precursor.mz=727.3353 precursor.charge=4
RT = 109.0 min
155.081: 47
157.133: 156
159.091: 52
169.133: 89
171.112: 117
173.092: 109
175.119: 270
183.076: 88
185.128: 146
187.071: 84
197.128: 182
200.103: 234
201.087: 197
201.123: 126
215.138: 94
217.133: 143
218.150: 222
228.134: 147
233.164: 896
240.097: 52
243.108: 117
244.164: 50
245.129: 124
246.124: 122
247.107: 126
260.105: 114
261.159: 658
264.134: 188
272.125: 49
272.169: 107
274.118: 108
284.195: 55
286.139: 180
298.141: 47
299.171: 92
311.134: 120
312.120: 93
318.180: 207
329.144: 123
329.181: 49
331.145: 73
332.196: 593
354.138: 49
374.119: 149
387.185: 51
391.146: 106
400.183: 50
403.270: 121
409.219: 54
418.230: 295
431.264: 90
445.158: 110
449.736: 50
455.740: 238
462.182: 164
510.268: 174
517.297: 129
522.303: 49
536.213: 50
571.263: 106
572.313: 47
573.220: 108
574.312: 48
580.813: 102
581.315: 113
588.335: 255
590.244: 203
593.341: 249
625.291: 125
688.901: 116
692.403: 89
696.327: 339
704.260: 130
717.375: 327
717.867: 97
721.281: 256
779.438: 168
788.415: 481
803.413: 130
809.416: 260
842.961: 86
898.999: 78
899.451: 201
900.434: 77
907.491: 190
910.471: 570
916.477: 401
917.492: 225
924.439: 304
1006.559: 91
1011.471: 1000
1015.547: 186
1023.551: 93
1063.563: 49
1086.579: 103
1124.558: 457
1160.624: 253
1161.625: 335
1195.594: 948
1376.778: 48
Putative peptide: QMMAQMMAQQNQAEQAAVQAEAVAEAK
Confidence in the match: confident
Runners-up: -
Formula: C117H196N36O42S4; Error: -2.4 ppm; Share of listed intensity explained: 26%; Cleavages seen: 14 of 26; Taxon: Ruegeria pomeroyi; Stretches of unproven order: Q1-M2, M7-A16, A24-E25, A26-K27
Fragment matches: 788.415 y8, 916.477 y9, 717.375 y7, 418.230 y4, 721.281 b6, 588.335 y6, 218.150 y2, 590.244 b5, 899.451 y9-NH3, 1015.547 y10, 462.182 b4, 374.119 b3-NH3, 704.260 b6-NH3, 517.297 y5, 201.123 y2-NH3, 329.144 internal QAE, 311.134 internal QAE-H2O, 260.105 b2, 445.158 b4-NH3, 573.220 b5-NH3, 391.146 b3, 1086.579 y11, 299.171 internal AVQ, 331.145 internal MAQ, 449.736 y9-H2O++, 400.183 internal AEQA, 272.125 internal AEA, 329.181 y3-H2O

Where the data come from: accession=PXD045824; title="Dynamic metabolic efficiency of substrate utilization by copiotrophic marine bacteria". The study's record names Alteromonas macleodii and Ruegeria pomeroyi DSS-3. Recorded for this sample: strain: DSS-3; material: cells; medium: acetate. The protein sample was treated with trypsin for digestion. The data come from Orbitrap Fusion.